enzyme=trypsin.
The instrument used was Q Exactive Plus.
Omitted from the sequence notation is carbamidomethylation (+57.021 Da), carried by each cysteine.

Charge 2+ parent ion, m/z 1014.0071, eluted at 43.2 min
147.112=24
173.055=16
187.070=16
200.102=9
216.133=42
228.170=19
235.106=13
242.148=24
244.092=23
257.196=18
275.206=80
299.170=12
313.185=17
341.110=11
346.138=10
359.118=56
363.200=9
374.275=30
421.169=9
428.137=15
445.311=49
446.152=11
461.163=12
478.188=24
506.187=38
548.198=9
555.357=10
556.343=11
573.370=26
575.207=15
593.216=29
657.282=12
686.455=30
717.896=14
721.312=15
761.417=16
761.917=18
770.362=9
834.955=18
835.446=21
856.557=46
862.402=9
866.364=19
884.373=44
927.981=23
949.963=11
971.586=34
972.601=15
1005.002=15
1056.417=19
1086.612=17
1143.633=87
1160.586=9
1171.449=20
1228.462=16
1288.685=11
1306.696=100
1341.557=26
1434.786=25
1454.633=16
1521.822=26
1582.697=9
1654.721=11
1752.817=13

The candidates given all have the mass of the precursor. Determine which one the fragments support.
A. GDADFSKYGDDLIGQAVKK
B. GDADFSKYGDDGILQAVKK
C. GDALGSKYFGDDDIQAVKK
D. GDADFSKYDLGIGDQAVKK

B; GDADFSKYGDDGILQAVKK. Matches (b and y ions) = 28 for A, 30 for B, 13 for C and 23 for D.

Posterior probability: 99%
Peak identities:
| m/z | ion |
|---|---|
| 147.112 | y1 |
| 173.055 | b2 |
| 187.070 | internal DA |
| 200.102 | internal QA |
| 216.133 | internal SK |
| 228.170 | internal VK |
| 235.106 | internal FS |
| 242.148 | internal LQ |
| 244.092 | b3 |
| 257.196 | y2-H2O |
| 275.206 | y2 |
| 299.170 | internal QAV |
| 313.185 | internal LQA |
| 341.110 | b4-H2O |
| 359.118 | b4 |
| 363.200 | internal FSK |
| 374.275 | y3 |
| 421.169 | internal ADFS |
| 445.311 | y4 |
| 478.188 | a5 |
| 506.187 | b5 |
| 556.343 | y5-NH3 |
| 573.370 | y5 |
| 575.207 | b6-H2O |
| 593.216 | b6 |
| 686.455 | y6 |
| 717.896 | y13++ |
| 721.312 | b7 |
| 761.417 | y14++ |
| 761.917 | y14++ iso1 |
| 834.955 | y15++ |
| 856.557 | y8 |
| 866.364 | b8-H2O |
| 884.373 | b8 |
| 927.981 | y17++ |
| 971.586 | y9 |
| 1005.002 | precursor-H2O++ |
| 1056.417 | b10 |
| 1086.612 | y10 |
| 1143.633 | y11 |
| 1171.449 | b11 |
| 1228.462 | b12 |
| 1288.685 | y12-H2O |
| 1306.696 | y12 |
| 1341.557 | b13 |
| 1434.786 | y13 |
| 1454.633 | b14 |
| 1521.822 | y14 |
| 1582.697 | b15 |